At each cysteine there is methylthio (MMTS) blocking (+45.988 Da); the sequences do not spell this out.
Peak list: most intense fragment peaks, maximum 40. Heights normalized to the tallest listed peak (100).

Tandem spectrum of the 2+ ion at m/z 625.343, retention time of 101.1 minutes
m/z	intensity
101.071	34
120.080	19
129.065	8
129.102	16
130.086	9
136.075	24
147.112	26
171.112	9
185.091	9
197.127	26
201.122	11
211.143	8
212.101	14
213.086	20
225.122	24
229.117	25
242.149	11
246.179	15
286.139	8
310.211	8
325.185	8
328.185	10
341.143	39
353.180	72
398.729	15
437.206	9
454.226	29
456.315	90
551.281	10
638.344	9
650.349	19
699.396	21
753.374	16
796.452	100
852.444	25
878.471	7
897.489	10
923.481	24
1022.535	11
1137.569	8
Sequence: [Gln->pyro-Glu]-QLQTPGADPLVK, 99%
Molecular formula: C56H92N14O18 | Intensity explained: 72% | Bond coverage: 7 of 11 | Source protein: Vacuolar protein sorting-associated protein 9 (VPS9, P54787) | Organism: Saccharomyces cerevisiae
Assigned peaks:
ion	m/z
y1	147.112
y2	246.179
y4	456.315
y7	699.396
y8	796.452
y8^2+	398.729
y9	897.489
b2	225.122
b3	353.180
b4	454.226
b5	551.281
y1-H2O	129.102
y1-NH3	130.086
b4-NH3	437.206
a2	197.127
a3	325.185
int GA	129.065
int DP-CO	185.091
int PL	211.143
int DP	213.086
int LQ	242.149
int PLV	310.211
int PGAD	341.143
imm(Q)	101.071

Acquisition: The specimen is from Saccharomyces cerevisiae. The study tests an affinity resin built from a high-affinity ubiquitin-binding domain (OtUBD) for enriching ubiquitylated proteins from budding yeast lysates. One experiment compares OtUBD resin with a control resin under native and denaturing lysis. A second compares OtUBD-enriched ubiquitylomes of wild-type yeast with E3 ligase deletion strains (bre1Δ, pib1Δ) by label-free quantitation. Experimental condition: material: whole cell lysate, affinity pulldown eluate; medium: YPD; time: mid-exponential phase. Protease used: trypsin. The instrument used was Q Exactive.